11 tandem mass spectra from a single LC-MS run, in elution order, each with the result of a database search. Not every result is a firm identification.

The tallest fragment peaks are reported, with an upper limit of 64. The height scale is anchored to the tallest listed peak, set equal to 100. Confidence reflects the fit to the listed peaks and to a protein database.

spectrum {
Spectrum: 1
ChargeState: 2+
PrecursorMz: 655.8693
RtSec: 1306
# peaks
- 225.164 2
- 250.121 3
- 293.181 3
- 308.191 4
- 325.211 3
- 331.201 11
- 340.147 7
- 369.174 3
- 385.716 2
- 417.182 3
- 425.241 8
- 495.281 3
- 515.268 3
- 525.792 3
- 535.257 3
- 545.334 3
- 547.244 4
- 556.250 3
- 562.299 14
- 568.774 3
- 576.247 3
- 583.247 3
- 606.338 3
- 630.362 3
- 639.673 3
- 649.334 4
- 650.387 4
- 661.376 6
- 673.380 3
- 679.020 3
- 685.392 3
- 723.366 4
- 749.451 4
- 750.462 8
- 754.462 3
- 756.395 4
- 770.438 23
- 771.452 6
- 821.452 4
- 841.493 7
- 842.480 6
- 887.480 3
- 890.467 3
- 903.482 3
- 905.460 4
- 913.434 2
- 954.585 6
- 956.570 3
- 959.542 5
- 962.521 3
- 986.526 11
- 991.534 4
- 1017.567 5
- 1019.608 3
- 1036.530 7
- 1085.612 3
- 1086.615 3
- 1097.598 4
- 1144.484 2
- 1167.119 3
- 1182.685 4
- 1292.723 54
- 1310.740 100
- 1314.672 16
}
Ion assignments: 331.201 y3, 340.147 b3-NH3, 545.334 y5, 673.380 y6, 770.438 y7, 841.493 y8, 954.585 y9, 962.521 b9-H2O, 1182.685 y11, 1310.740 p
Best hit: QN[+0.9840]LLAPQTLPSK [65%]

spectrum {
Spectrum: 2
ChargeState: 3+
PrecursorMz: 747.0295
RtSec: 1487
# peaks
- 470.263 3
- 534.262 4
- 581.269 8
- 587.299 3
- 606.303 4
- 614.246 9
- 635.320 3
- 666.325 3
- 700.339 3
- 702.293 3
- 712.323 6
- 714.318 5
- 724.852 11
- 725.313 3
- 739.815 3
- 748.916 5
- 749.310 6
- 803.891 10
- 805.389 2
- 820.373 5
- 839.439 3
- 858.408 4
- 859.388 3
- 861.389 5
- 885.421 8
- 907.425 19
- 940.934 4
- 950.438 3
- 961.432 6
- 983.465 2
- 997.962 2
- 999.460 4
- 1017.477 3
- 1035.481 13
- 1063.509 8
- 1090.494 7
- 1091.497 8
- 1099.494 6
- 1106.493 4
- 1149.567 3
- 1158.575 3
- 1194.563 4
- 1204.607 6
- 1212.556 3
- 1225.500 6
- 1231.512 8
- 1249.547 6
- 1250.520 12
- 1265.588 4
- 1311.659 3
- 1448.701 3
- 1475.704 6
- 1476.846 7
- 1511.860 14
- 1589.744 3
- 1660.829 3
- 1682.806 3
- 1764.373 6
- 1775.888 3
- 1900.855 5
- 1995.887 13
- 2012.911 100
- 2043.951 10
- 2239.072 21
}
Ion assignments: 470.263 b4, 581.269 y5, 724.852 y13^2+, 803.891 y15^2+, 885.421 y16^2+, 907.425 y9, 940.934 y17-NH3^2+, 997.962 y18-H2O^2+, 1017.477 y10-H2O, 1035.481 y10, 1063.509 y19^2+, 1204.607 b10, 1448.701 y13, 1589.744 y15-NH3, 1995.887 y18-NH3, 2012.911 y18, 2239.072 p
Best hit: LIDQYGTHYLQS[-18.0106]GSLGGEYR [45%]; or LIDQYGTHYLQSGS[-18.0106]LGGEYR [45%]

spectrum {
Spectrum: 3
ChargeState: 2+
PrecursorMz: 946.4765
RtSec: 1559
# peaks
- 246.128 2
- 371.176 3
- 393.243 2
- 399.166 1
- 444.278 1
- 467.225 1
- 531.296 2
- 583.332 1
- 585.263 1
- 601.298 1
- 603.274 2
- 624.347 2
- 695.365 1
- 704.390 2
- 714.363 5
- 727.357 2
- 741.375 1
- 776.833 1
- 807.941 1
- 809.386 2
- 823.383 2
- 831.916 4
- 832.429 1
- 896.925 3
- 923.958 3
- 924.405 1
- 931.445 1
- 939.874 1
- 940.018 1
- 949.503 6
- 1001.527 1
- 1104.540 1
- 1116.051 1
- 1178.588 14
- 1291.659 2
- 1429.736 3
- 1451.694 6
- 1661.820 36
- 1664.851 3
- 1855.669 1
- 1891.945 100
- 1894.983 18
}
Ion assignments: 371.176 int. PIC[+57.0215], 531.296 y5, 714.363 b6, 809.386 y7, 896.925 y15^2+, 1178.588 y10, 1291.659 y11, 1451.694 y12, 1661.820 y14, 1891.945 p
Best hit: VMPIC[+57.0215]LPSK[+57.0215]DYAEVGR [35%]

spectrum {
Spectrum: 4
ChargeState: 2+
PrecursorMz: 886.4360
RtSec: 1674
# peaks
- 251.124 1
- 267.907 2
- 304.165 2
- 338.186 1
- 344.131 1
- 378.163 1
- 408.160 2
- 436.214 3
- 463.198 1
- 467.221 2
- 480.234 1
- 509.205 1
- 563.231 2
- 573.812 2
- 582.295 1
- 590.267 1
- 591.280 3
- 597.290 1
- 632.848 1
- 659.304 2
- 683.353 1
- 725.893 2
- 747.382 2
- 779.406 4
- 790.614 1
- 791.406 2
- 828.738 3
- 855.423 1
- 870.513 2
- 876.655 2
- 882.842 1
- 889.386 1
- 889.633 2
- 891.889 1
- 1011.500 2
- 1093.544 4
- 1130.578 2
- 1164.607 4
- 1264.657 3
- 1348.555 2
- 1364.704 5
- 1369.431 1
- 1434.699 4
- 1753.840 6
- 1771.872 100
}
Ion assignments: 251.124 a2, 338.186 y2, 408.160 b3, 467.221 y3, 509.205 b4, 590.267 b5-H2O, 747.382 y12^2+, 779.406 y6, 1093.544 y8, 1164.607 y9, 1364.704 y11, 1434.699 b12, 1771.872 p
Best hit: FMETVAEK[+57.0215]ALQEYR [50%]; or FMETVAE[+57.0215]KALQEYR [25%]

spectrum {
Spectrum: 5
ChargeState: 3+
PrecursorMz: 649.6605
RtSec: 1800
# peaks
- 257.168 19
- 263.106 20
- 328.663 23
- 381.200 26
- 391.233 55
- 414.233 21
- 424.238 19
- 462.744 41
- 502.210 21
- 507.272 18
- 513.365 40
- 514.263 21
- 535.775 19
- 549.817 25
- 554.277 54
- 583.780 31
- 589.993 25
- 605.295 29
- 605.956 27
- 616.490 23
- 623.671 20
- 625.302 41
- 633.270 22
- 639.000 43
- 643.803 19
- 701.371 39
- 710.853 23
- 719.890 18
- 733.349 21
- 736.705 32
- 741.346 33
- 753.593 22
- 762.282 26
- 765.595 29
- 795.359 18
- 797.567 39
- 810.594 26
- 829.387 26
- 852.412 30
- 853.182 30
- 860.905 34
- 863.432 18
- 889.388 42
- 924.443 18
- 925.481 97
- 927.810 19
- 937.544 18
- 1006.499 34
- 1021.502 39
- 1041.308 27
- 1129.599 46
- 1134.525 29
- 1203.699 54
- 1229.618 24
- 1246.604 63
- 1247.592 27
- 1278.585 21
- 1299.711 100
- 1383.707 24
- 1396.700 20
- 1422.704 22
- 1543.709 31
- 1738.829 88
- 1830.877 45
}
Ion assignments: no ion series assigned
Best hit: not identified

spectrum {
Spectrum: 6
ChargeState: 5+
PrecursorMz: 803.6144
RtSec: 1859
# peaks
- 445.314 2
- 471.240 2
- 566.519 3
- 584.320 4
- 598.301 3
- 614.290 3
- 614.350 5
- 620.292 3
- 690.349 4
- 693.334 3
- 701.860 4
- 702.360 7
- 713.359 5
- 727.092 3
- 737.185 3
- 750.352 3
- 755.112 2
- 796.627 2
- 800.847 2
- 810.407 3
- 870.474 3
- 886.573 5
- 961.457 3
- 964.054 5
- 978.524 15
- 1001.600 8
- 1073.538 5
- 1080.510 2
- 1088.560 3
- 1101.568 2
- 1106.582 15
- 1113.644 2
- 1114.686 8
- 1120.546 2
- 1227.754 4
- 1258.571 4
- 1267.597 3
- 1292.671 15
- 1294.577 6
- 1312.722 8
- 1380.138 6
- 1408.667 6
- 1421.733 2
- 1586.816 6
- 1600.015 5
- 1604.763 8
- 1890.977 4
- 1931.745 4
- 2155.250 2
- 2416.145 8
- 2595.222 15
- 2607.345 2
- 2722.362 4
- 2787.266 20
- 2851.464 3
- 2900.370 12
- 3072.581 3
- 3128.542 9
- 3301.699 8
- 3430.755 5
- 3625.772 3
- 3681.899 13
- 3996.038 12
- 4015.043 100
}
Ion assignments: 445.314 y4, 471.240 b4, 584.320 b5, 620.292 b16^3+, 713.359 b6, 810.407 b7, 886.573 y9, 964.054 y18^2+, 1001.600 y10, 1114.686 y11, 1227.754 y12, 1294.577 b11, 2416.145 b21, 2607.345 y24, 2787.266 b24, 2900.370 b25, 3301.699 y30, 3430.755 y31
Best hit: SFVHLEPMSHELPC[+57.0215]GHTQTVQAHYILN[+0.9840]GGTLLGLKK [90%]

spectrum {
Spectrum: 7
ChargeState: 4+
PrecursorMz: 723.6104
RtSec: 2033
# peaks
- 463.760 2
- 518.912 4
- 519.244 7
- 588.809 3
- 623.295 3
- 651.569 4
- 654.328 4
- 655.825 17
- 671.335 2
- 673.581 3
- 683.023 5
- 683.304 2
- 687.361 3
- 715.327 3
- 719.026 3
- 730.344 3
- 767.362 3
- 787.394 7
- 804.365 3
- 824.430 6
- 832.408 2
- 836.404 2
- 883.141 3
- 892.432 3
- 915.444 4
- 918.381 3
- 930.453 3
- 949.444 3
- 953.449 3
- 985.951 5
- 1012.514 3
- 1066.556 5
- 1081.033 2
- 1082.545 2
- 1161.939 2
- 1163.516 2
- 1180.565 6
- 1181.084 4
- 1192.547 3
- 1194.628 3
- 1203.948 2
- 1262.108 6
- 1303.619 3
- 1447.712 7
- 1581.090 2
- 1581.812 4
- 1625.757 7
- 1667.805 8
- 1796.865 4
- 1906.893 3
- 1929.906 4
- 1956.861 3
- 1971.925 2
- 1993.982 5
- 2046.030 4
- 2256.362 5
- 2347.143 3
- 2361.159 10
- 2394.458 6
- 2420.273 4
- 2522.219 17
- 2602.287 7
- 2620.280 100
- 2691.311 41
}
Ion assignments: 588.809 y10-H2O^2+, 654.328 y5, 655.825 y22^4+, 673.581 y23^4+, 787.394 y20^3+, 824.430 y7, 1066.556 y9, 1081.033 y18^2+, 1180.565 y20^2+, 1194.628 y10, 1262.108 y21^2+, 2046.030 y17, 2602.287 y22-H2O, 2620.280 y22, 2691.311 y23
Best hit: SLAPYAQDTQEKLN[+0.9840]HQLEGLTFQMK [55%]; or SLAPYAQDTQ[+0.9840]EKLNHQLEGLTFQMK [20%]

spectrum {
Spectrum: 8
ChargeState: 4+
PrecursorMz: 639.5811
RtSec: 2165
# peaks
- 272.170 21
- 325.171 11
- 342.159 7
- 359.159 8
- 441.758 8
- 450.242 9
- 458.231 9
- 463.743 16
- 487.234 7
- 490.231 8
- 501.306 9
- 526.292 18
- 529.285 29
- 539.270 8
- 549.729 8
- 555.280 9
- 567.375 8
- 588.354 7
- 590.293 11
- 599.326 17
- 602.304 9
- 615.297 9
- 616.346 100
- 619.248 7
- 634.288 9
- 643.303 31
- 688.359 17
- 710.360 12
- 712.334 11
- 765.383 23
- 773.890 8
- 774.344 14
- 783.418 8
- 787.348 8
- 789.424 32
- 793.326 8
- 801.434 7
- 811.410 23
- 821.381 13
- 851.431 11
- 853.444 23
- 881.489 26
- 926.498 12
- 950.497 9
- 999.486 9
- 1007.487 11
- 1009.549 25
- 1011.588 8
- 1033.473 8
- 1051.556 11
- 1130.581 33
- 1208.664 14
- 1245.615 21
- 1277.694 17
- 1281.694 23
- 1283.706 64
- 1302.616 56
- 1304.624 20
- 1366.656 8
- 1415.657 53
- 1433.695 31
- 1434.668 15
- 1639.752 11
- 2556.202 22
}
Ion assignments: 272.170 y2, 342.159 int. GFH, 458.231 y4, 463.743 y8^2+, 588.354 a5, 599.326 b5-NH3, 616.346 b5, 634.288 y12-NH3^2+, 783.418 b7-NH3, 789.424 y7, 881.489 b8-H2O, 926.498 y8, 1009.549 b9-H2O, 1130.581 y10, 1415.657 y13, 1639.752 y15-NH3
Best hit: KYNPIPSVQLMGN[-17.0265]GFHFLAGEPR [35%]

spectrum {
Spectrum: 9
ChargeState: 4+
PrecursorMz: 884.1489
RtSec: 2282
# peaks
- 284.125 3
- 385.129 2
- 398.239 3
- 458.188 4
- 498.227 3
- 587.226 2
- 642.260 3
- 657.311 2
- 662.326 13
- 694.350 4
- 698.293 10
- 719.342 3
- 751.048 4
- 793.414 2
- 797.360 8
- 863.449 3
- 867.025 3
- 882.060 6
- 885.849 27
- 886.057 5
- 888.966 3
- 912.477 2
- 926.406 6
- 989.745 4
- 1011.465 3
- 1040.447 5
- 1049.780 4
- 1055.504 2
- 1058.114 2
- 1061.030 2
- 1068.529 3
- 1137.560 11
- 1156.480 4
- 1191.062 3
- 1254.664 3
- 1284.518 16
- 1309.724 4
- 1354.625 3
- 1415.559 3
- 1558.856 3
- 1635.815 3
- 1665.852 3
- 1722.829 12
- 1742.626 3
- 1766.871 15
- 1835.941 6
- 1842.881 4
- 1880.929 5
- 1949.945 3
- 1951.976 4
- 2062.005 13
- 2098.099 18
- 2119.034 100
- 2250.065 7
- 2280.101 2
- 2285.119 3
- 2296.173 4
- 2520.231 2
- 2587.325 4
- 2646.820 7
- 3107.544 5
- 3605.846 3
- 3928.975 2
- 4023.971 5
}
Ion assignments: 284.125 int. PAD, 385.129 b3, 458.188 int. VEND, 698.293 b6, 719.342 y6-NH3, 797.360 b7, 926.406 b8, 1040.447 b9, 1284.518 b11, 1354.625 y11, 1415.559 b12, 1722.829 y15, 1835.941 y16, 2119.034 y19, 2250.065 y20
Best hit: SHC[+57.0215]IAEVENDEMPADLPSLAADFVE[+57.0215]SKDVC[+57.0215]K [10%]; or SHC[+57.0215]IAEVENDEMPADLPSLAAD[+57.0215]FVESKDVC[+57.0215]K [10%]; or SHC[+57.0215]IAEVENDEMPADLPSLAADFVESK[+57.0215]DVC[+57.0215]K [10%]; or SHC[+57.0215]IAEVENDEMPADLPSLAADFVESKD[+57.0215]VC[+57.0215]K [5%]

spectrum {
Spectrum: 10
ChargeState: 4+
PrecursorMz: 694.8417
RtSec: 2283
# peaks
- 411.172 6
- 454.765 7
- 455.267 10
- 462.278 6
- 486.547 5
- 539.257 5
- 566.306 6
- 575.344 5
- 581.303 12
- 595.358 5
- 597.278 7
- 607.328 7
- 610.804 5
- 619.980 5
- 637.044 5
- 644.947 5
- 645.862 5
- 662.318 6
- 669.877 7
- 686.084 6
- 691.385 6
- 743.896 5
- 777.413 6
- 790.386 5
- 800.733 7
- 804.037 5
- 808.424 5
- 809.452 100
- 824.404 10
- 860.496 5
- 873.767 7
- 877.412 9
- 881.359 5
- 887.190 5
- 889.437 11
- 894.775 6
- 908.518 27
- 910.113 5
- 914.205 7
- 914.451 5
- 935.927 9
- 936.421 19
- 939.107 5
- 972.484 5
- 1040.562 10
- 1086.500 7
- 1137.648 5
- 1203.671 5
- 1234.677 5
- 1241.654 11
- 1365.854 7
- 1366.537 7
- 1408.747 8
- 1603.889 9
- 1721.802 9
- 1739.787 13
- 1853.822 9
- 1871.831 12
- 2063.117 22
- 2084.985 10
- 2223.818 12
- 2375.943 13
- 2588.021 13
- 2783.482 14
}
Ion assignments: 454.765 b8^2+, 595.358 b5, 809.452 b7, 877.412 b22^3+, 908.518 b8, 1721.802 y14
Best hit: LVRPEVDVM[+15.9949]C[+57.0215]TAFHDNEET[-18.0106]FLKK [10%]; or LVRPEVDVM[+15.9949]C[+57.0215]T[-18.0106]AFHDNEETFLKK [10%]; or LVRPEVDVM[+15.9949]C[+57.0215]TAFHD[-18.0106]NEETFLKK [5%]; or LVRPEVDVM[+15.9949]C[+57.0215]TAFHDNEE[-18.0106]TFLKK [5%]

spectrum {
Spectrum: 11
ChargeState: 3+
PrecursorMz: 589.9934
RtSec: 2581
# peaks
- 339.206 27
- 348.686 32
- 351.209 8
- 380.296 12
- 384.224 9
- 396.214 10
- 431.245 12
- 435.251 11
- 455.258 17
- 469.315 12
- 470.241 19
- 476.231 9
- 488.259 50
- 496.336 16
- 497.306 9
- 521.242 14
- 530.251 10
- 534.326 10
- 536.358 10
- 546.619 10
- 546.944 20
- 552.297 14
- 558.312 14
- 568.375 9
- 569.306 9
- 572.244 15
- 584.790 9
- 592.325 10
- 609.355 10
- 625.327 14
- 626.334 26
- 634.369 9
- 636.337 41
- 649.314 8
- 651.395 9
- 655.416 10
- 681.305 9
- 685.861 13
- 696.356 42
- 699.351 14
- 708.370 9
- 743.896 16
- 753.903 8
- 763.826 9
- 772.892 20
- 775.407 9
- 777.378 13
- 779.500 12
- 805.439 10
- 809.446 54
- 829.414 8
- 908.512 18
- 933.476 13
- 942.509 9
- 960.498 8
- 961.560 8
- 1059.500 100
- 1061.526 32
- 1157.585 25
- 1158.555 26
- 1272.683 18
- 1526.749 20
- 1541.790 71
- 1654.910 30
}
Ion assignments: 348.686 y6^2+, 351.209 y3, 384.224 int. LGNV, 469.315 a5, 488.259 y4, 497.306 b5, 530.251 y9^2+, 552.297 y15^3+, 625.327 y5, 636.337 y11^2+, 685.861 y12^2+, 696.356 y6, 809.446 y7, 908.512 y8, 942.509 b9-NH3, 1059.500 y9, 1158.555 y10, 1541.790 y14
Best hit: LLGNVLVC[+47.9847]VLAHHFGK [90%]

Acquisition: The sample was prepared from Homo sapiens. Enzyme used for proteolysis: trypsin. Instrument used: maXis.